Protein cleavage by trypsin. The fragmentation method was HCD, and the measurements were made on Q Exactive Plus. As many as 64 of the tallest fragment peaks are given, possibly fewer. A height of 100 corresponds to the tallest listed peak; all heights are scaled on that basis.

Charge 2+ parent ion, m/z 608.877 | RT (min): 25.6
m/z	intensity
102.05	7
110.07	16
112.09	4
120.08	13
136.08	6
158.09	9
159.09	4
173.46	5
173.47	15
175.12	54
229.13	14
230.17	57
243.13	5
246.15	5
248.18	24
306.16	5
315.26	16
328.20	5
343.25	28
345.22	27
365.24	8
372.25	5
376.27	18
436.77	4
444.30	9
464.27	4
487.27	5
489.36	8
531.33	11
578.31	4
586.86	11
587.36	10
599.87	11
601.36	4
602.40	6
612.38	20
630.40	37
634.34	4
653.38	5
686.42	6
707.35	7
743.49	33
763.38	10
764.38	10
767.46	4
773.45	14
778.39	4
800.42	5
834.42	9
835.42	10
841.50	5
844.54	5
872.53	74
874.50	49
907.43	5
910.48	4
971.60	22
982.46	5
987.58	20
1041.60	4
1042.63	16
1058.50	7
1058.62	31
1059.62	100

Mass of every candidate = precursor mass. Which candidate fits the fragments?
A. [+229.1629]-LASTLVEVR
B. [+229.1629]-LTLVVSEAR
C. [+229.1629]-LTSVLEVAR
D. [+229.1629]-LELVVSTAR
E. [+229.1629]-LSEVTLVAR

Candidate C: [+229.1629]-LTSVLEVAR.

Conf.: very strong
Interpreted peaks: y1 (175.12), y2 (246.15), y3 (345.22), y6 (686.42), y7 (773.45), y8 (874.50), b1 (343.25), b2 (444.30), b3 (531.33), b4 (630.40), b5 (743.49), b6 (872.53), b7 (971.60), b8 (1042.63), y1-NH3 (158.09), y2-NH3 (229.13), y3-NH3 (328.20), a1 (315.26), a4 (602.40), a6 (844.54), precursor-H2O^2 (599.87), int. LE (243.13), Imm-E (102.05), Imm-R-NH3 (112.09), intact tag (230.17)